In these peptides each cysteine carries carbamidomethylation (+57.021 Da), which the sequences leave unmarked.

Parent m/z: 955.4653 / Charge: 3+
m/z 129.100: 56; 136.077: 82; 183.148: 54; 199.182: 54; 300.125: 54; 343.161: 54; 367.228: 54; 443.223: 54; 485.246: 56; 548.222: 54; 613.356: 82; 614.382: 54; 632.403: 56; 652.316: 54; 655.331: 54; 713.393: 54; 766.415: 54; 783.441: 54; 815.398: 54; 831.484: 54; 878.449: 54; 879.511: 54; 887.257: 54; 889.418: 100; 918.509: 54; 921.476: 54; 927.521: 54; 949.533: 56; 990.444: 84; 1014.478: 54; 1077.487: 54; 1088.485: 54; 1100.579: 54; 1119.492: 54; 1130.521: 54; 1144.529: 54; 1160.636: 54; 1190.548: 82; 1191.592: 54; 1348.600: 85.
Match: ALALGASCVMMGGLLAGTAETPGSYFYR
Conf.: uncertain
Precursor neutral mass: 2863.374 Da
Peak assignments:
y3: 485.246
y7: 889.418
y8: 990.444
y9: 1119.492
y10: 1190.548
y12: 1348.600
b12-H2O: 1144.529
Y immonium: 136.077

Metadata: Sample details: organism: Schwanniomyces etchellsii; strain: CECT 11406; material: yeast cells. Proteolysis was carried out with trypsin. Which instrument? TripleTOF 6600+.